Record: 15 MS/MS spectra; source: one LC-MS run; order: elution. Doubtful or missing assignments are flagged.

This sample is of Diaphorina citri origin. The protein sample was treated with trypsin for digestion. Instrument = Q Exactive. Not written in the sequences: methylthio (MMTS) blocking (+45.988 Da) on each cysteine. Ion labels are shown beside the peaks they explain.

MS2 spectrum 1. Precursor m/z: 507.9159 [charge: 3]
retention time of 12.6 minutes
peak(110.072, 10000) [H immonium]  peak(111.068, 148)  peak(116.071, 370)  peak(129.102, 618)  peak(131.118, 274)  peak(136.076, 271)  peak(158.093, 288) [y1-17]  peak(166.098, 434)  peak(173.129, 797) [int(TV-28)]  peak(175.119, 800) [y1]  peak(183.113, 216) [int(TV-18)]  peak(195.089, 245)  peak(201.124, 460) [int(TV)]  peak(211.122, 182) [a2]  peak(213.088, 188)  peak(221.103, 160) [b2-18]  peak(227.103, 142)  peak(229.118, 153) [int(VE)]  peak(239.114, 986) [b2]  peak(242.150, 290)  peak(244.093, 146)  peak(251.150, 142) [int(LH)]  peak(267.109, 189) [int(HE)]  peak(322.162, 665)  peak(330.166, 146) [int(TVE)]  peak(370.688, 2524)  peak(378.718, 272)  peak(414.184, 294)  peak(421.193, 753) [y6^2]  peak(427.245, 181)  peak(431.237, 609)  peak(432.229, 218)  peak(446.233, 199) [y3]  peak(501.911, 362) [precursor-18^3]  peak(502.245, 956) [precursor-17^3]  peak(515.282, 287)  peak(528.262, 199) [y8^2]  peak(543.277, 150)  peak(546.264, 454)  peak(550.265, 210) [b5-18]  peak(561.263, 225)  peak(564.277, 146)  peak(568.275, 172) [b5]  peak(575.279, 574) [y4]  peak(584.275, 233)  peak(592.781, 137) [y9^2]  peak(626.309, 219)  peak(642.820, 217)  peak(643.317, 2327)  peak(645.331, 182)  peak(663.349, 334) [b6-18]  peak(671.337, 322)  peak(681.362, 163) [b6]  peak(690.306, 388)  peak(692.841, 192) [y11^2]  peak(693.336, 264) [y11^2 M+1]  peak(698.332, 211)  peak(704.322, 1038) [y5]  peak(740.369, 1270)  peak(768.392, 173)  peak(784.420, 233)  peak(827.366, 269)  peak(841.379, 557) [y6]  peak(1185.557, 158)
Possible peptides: {"HTVETLHEEQE(+14.02)R": 0.55, "HTVETLHEE(+14.02)QER": 0.20, "HTVETLHE(+14.02)EQER": 0.10}
The fragments leave the site open.
Neutral mass: 1520.726 Da

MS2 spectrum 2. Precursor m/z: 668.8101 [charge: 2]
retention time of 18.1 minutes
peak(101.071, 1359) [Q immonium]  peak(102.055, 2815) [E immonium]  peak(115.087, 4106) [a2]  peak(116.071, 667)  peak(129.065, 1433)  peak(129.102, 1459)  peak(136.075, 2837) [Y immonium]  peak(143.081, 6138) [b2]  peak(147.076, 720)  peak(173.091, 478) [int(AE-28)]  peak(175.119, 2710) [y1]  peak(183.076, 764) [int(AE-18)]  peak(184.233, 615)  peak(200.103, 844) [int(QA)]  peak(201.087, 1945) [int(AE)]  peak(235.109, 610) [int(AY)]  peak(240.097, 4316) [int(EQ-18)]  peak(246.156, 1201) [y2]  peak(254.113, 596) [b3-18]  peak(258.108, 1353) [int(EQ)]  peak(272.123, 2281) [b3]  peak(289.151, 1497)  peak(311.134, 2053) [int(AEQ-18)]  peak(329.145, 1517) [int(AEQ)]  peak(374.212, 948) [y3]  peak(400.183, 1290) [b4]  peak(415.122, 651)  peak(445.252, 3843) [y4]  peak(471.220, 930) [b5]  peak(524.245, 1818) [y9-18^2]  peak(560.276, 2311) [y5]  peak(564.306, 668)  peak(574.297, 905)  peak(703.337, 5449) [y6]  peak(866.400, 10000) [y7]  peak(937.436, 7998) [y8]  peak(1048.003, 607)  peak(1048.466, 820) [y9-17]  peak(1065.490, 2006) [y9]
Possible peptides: {"AAEQAYE(+14.02)DAQAR": 0.80, "AAEQAYED(+14.02)AQAR": 0.10}
The fragments leave the site open.
Neutral mass: 1335.606 Da

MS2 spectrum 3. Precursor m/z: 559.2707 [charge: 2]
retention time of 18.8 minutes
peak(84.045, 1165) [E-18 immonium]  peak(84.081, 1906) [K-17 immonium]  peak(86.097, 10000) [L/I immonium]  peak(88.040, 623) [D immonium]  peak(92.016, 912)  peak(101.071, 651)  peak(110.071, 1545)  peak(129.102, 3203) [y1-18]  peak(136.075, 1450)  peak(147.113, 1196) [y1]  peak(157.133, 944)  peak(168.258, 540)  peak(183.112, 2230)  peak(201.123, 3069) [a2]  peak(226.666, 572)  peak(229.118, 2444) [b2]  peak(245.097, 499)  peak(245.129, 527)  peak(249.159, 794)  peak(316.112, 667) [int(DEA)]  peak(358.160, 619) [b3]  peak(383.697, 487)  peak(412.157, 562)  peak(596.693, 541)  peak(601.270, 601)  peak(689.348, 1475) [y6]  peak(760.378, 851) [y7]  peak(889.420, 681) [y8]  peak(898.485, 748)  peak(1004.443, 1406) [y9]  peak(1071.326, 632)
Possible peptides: {"LDEAENN(+0.98)ALK": 0.50, "LDEAEN(+0.98)NALK": 0.45}
The fragments leave the site open.
Neutral mass: 1116.527 Da

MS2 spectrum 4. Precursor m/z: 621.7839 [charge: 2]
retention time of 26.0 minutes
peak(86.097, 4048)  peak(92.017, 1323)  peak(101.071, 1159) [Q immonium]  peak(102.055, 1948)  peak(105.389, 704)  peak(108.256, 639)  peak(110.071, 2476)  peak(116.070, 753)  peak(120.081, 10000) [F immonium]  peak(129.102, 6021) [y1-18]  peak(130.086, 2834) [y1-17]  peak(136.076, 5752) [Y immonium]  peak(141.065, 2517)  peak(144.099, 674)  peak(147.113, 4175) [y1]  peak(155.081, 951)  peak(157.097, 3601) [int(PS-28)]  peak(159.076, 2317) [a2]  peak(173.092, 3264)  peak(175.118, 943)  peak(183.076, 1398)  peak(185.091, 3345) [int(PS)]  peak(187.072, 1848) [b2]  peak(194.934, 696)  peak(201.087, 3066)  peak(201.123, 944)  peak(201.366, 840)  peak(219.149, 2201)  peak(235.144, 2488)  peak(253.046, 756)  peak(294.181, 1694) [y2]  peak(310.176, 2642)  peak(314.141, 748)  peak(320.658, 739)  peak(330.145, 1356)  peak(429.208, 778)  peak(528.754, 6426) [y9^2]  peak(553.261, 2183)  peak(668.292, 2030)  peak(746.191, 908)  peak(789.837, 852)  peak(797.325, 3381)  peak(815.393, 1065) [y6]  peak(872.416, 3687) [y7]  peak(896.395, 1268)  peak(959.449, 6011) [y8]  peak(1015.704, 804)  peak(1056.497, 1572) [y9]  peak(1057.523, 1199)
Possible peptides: {"ADPSGSQE(+14.02)YFK": 0.85, "something unlisted": 0.15}
Modifications: methylation on E8 | Elemental formula: C55H79N13O20 | Intensity explained: 54% | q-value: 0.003 | Neutral mass: 1241.553 Da | Order not shown by the fragments: A1-D2, S6-Y9

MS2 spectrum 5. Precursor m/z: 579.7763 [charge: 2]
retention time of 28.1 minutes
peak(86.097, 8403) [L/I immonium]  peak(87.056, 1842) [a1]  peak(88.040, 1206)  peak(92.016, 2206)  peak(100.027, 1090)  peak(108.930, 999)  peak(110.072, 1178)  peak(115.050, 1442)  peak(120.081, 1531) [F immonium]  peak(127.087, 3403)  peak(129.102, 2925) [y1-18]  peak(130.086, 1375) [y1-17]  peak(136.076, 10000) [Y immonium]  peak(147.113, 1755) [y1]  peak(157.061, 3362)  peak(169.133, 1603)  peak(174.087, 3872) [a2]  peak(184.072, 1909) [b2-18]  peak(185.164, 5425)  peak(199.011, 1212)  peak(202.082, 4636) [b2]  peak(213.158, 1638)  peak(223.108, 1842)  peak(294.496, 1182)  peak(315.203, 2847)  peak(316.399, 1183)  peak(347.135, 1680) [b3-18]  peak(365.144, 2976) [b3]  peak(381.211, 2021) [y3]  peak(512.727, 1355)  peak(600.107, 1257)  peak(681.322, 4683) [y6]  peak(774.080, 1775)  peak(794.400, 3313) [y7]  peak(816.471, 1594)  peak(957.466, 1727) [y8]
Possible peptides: {"NSYLN(+0.98)GQSFK": 0.95}
Modifications: deamidation on N5 | Elemental formula: C51H75N13O18 | Intensity explained: 59% | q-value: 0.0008 | Neutral mass: 1157.538 Da | Order not shown by the fragments: N1-S2, N5-Q7, S8-F9

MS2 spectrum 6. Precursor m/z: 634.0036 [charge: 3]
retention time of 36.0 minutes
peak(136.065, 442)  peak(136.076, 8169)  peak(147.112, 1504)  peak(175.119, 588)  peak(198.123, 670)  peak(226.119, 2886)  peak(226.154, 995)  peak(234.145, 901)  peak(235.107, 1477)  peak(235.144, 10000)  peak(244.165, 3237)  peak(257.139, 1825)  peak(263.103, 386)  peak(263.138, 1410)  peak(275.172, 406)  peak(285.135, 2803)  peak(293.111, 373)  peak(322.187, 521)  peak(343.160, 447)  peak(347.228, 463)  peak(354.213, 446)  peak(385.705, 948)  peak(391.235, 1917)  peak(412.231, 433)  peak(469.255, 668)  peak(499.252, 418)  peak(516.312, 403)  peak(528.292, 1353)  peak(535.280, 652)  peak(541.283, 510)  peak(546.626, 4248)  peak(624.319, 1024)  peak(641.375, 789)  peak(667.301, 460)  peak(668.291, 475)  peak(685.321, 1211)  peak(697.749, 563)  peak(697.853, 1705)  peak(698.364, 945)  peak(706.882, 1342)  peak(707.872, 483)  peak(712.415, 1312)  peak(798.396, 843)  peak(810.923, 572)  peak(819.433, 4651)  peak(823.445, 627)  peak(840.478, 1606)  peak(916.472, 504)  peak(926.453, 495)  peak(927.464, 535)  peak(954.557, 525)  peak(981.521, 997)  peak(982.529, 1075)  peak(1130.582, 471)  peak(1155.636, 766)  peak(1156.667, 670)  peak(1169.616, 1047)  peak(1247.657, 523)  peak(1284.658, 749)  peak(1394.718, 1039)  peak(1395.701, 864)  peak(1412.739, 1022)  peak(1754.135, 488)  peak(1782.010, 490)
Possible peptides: none found
Neutral mass: 1898.989 Da

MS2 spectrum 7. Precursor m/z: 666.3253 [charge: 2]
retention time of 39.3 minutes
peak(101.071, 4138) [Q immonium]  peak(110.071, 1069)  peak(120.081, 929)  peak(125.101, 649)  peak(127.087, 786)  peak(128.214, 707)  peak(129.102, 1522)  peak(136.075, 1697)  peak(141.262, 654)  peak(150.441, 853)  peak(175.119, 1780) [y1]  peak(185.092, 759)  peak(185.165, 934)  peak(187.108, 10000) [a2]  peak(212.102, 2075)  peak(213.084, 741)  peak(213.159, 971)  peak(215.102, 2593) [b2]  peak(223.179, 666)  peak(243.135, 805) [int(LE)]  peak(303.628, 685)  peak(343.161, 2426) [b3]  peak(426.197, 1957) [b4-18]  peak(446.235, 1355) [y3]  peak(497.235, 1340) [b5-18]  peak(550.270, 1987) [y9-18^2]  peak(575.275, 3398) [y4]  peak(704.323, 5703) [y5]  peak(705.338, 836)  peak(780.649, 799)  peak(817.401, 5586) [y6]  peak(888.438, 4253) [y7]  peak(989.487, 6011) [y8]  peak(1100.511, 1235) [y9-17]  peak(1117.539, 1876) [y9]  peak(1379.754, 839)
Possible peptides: {"DVQTALEEE(+14.02)QR": 0.85, "something unlisted": 0.15}
Modifications: methylation on E9 | Elemental formula: C54H90N16O23 | Intensity explained: 76% | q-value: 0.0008 | Neutral mass: 1330.636 Da | Order not shown by the fragments: D1-V2, E9-Q10

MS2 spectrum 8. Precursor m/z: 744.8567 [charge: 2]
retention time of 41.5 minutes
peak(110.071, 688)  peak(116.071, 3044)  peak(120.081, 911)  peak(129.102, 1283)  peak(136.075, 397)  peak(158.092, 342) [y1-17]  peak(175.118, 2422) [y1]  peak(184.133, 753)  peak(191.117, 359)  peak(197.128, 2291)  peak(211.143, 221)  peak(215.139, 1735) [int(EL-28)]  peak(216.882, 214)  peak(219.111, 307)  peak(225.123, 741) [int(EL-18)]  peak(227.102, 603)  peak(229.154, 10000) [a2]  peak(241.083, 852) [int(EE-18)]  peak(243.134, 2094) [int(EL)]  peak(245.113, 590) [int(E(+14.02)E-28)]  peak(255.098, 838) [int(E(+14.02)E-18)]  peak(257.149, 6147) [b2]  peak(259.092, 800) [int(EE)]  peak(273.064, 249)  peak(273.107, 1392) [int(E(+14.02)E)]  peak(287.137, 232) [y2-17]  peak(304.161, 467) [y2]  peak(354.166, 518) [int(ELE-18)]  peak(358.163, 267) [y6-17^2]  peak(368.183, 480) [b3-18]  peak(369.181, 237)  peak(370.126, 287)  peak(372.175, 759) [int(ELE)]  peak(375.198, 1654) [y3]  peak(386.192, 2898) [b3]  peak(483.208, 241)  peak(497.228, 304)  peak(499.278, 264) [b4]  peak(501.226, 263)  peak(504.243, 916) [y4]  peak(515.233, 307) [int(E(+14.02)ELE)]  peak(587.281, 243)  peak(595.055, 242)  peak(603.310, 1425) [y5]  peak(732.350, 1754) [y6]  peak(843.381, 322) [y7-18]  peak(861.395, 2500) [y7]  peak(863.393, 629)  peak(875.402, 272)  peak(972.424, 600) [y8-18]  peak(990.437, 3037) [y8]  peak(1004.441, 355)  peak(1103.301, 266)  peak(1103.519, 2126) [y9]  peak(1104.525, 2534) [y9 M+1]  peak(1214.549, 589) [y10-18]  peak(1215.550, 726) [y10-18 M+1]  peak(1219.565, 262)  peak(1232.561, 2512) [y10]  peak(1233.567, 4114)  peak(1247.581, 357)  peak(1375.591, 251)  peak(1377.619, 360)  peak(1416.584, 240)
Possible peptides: {"IE(+14.02)ELEEEVEAER": 0.90}
Modifications: methylation on E2 | Elemental formula: C62H101N15O27 | Intensity explained: 73% | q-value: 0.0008 | Neutral mass: 1487.699 Da | Order not shown by the fragments: I1-E2

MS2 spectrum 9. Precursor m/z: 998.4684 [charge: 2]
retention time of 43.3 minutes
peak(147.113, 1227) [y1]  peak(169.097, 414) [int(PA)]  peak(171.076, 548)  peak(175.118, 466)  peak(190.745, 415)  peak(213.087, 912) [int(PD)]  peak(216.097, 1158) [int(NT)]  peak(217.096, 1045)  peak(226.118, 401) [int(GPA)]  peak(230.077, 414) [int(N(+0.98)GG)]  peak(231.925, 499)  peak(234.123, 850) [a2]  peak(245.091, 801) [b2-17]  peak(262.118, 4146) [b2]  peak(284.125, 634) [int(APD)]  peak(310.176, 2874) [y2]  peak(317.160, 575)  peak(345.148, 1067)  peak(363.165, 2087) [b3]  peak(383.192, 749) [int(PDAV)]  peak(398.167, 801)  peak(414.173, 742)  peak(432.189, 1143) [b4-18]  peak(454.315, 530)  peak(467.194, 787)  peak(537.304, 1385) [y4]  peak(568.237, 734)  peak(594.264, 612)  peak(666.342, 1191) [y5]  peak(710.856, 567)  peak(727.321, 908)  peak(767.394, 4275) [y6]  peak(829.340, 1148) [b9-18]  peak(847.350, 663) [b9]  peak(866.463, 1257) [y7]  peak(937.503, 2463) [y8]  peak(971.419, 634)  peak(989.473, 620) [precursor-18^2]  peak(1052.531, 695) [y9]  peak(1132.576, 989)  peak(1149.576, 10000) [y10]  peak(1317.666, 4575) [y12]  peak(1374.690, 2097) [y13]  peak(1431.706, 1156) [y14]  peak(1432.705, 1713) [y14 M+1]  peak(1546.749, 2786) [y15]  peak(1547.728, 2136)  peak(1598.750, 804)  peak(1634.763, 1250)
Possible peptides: {"FNTSN(+0.98)GGPAPDAVTENIYK": 0.90}
Modifications: deamidation on N5 | Elemental formula: C87H130N22O32 | Intensity explained: 77% | Neutral mass: 1994.922 Da | Order not shown by the fragments: F1-N2, P8-A9, N16-I17

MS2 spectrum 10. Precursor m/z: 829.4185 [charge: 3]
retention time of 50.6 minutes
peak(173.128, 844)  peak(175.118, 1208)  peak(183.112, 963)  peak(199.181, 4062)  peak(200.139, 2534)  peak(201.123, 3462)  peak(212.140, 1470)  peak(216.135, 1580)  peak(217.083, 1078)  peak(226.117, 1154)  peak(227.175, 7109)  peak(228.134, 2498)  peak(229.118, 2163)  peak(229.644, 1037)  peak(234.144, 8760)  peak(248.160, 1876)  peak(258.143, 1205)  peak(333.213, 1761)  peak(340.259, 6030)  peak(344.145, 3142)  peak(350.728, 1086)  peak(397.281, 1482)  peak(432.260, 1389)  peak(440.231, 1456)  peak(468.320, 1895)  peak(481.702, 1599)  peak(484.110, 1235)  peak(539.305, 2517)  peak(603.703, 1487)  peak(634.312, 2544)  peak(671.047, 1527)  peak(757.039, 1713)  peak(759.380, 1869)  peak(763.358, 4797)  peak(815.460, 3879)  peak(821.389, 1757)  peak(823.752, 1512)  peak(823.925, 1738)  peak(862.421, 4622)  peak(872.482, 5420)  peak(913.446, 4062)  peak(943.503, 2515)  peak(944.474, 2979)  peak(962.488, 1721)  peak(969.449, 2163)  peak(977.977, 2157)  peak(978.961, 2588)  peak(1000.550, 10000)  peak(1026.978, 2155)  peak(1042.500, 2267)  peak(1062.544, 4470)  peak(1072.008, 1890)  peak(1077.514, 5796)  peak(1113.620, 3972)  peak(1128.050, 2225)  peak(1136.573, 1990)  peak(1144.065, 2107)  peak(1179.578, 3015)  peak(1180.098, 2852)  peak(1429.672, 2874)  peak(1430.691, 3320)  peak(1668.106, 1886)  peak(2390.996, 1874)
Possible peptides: not identified
Neutral mass: 2485.234 Da

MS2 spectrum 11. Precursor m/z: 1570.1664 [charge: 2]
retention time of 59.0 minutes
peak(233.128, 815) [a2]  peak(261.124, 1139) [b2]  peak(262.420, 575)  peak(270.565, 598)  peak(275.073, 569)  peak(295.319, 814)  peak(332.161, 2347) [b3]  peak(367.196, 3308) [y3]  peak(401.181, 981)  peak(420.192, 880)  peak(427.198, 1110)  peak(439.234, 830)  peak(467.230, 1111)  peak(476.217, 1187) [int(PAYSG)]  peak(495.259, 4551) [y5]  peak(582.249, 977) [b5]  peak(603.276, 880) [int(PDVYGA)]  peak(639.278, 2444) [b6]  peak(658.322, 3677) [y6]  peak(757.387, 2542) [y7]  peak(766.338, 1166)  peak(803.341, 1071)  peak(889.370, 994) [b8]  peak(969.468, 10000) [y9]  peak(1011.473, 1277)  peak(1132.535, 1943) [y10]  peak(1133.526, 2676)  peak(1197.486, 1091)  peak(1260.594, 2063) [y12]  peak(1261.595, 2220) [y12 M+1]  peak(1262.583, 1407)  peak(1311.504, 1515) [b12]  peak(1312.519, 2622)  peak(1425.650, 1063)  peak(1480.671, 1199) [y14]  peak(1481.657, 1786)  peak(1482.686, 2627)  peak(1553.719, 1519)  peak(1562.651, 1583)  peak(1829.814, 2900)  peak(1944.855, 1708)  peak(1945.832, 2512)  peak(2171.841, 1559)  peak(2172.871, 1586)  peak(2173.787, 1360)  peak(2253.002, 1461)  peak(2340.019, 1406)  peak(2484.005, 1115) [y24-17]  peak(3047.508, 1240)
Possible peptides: {"YPAYSGYSSGYN(+0.98)GGYAGYGAYPDVYGAYGK": 0.90}
Modifications: deamidation on N12 | Elemental formula: C147H187N31O47 | Intensity explained: 51% | Neutral mass: 3138.318 Da | Order not shown by the fragments: Y1-P2, Y4-S5, Y7-S8, S9-N12, G13-A16, G17-Y18, G19-A20, P22-D23, G26-A27, Y28-K30

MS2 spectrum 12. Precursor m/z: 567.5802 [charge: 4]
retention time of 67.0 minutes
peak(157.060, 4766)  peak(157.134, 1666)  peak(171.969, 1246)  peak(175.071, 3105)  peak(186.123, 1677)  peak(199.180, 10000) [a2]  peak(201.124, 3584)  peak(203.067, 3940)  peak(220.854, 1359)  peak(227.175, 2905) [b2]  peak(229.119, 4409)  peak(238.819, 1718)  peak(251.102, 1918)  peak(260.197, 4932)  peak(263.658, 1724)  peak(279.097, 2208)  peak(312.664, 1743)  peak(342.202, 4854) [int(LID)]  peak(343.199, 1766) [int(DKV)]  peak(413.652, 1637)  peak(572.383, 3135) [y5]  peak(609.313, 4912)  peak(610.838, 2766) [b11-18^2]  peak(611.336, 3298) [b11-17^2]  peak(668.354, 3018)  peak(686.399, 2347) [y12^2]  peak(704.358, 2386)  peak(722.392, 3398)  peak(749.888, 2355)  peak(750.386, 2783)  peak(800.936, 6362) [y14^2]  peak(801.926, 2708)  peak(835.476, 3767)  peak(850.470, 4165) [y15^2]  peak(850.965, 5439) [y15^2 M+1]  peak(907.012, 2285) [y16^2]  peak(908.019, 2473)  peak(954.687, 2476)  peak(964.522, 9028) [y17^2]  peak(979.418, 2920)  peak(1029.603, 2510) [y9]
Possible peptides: {"ILIDLVNDDKVQDTLAALR(+14.02)K": 0.35, "something unlisted": 0.65}
Neutral mass: 2266.292 Da

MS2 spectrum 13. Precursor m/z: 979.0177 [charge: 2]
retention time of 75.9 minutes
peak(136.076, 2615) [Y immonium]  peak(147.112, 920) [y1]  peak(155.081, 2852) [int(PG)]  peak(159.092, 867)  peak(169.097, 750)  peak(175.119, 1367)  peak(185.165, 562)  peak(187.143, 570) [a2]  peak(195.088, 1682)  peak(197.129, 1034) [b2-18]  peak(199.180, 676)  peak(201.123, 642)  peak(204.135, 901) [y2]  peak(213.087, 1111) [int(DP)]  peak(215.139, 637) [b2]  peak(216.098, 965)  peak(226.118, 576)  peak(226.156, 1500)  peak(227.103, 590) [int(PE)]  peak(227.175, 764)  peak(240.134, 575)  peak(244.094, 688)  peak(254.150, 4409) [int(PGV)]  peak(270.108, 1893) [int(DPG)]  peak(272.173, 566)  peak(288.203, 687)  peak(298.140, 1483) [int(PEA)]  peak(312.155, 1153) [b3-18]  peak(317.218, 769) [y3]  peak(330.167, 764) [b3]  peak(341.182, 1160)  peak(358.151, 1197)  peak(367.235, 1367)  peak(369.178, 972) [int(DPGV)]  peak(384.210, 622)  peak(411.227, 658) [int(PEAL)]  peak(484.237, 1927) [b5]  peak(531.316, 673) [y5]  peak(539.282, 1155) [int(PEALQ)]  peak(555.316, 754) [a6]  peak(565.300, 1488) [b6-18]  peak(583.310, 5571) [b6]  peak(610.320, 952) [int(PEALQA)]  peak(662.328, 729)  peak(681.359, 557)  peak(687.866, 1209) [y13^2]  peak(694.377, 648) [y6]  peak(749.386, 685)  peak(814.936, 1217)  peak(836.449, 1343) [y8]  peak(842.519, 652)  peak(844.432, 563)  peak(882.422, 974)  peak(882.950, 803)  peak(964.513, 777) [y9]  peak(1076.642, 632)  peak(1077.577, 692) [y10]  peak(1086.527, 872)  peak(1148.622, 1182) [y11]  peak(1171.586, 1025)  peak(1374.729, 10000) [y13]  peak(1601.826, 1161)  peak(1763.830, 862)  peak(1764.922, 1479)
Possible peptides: {"LTDPGVPEALQAAYAE(+14.02)LGK": 0.90}
Modifications: methylation on E16 | Elemental formula: C88H141N21O29 | Intensity explained: 64% | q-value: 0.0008 | Neutral mass: 1956.021 Da | Order not shown by the fragments: L1-T2, P4-G5, P7-E8, A15-E16

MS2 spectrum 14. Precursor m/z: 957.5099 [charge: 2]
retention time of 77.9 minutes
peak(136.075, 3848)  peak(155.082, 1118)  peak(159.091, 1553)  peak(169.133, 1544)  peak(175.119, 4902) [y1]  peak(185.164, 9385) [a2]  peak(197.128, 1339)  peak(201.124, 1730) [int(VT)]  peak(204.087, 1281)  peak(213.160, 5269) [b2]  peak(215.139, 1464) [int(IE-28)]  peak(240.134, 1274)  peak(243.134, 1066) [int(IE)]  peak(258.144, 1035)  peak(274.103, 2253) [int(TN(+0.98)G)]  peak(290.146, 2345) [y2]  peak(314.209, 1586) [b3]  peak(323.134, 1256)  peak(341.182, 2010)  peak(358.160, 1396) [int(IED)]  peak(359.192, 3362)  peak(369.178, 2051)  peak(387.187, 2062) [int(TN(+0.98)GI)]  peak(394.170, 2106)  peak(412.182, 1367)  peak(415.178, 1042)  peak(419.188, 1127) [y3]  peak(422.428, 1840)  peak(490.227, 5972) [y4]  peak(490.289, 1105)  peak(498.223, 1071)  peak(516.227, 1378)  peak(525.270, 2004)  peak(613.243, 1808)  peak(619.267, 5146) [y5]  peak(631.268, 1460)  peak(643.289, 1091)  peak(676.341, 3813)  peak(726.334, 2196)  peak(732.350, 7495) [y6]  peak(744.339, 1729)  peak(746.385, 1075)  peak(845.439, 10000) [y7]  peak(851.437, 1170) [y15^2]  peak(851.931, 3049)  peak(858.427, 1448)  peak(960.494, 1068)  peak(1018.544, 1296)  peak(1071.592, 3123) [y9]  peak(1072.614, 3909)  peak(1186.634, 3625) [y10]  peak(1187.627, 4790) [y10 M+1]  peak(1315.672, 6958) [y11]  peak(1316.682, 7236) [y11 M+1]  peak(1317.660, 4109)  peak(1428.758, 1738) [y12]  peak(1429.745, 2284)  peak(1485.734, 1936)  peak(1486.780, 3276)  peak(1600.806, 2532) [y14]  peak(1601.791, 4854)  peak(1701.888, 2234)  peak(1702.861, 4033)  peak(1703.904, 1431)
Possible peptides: {"LVTN(+0.98)GIEDLIILEAEDR": 0.90}
Modifications: deamidation on N4 | Elemental formula: C83H140N20O31 | Intensity explained: 54% | Neutral mass: 1913.005 Da | Order not shown by the fragments: L1-V2, N4-G5

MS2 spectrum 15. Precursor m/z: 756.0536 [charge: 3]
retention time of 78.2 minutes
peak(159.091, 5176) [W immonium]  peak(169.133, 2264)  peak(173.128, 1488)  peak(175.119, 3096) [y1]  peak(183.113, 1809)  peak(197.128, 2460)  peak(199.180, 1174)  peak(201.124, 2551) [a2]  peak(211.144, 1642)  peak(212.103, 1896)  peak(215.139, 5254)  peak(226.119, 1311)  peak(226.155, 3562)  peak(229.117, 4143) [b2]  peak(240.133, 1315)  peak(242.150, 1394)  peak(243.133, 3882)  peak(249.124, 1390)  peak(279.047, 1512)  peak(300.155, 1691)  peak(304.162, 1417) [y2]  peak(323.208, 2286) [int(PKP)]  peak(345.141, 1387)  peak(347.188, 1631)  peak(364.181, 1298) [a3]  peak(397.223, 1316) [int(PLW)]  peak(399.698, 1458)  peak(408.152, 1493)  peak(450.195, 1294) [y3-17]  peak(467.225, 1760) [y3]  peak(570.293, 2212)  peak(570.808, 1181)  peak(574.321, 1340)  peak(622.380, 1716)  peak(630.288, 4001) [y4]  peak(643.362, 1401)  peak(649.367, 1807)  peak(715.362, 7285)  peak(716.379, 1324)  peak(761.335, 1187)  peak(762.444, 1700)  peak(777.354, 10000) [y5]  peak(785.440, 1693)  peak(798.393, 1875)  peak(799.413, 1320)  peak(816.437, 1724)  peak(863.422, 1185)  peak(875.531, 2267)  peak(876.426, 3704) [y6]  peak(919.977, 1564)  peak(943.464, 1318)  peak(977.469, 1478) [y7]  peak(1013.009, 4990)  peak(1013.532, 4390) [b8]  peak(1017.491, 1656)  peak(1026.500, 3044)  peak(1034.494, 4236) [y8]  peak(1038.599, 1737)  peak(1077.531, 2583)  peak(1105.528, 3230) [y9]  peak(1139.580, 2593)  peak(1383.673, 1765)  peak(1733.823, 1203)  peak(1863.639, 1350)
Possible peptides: {"IDYPKPLWFAGTVFYYER with an M+1 precursor": 0.99}
Modifications: none | Elemental formula: C113H153N23O27 | Intensity explained: 37% | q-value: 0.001 | Neutral mass: 2265.139 Da (M+1 peak) | Order not shown by the fragments: I1-D2, Y3-W8